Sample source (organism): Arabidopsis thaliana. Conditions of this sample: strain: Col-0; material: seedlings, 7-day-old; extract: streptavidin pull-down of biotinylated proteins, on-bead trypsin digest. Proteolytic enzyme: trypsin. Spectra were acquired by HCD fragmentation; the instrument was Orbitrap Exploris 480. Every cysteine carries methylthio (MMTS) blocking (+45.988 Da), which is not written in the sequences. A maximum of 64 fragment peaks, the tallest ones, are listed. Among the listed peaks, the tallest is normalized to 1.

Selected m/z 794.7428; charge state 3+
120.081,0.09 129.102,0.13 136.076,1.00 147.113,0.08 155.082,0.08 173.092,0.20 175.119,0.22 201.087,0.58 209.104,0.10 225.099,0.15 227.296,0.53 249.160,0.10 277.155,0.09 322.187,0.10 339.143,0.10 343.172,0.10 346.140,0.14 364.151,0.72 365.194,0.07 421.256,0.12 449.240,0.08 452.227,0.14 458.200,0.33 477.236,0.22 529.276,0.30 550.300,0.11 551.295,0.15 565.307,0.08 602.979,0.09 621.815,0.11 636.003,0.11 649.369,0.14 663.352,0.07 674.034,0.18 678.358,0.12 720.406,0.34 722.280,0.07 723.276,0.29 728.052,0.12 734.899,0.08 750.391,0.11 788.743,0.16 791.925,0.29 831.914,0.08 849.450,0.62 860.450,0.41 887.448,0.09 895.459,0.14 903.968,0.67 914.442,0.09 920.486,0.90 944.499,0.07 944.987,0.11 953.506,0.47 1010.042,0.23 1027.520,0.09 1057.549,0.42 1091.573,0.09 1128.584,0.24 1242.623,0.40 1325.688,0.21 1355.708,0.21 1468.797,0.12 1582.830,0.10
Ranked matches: {"EAYLVSHNLLNAHAEAVEVFR": 0.99}
PTMs: none; Theoretical neutral mass: 2381.2128 Da; Mass error: -2.6 ppm; Bonds covered: 19 of 20; Observed mass: 2381.207 Da; Stretches of unproven order: E1-A2
Peak annotations: 175.119: y1, 322.187: y2, 421.256: y3, 550.300: y4, 649.369: y5, 720.406: y6, 849.450: y7, 920.486: y8, 1057.549: y9, 529.276: y9^2, 1128.584: y10, 1242.623: y11, 621.815: y11^2, 1355.708: y12, 678.358: y12^2, 1468.797: y13, 734.899: y13^2, 1582.830: y14, 791.925: y14^2, 860.450: y15^2, 903.968: y16^2, 953.506: y17^2, 1010.042: y18^2, 1091.573: y19^2, 728.052: y19^3, 201.087: b2, 364.151: b3, 477.236: b4, 914.442: b8, 1027.520: b9, 1325.688: b12, 663.352: b12^2, 831.914: b15^2, 452.227: y8-17^2, 895.459: y16-17^2, 944.499: y17-18^2, 944.987: y17-17^2, 346.140: b3-18, 173.092: a2, 449.240: a4, 788.743: precursor-18^3, 209.104: AH internal, 225.099: SH internal, 249.160: YL-28 internal, 277.155: YL internal, 339.143: SHN internal, 365.194: HNL internal, 120.081: immonium F, 136.076: immonium Y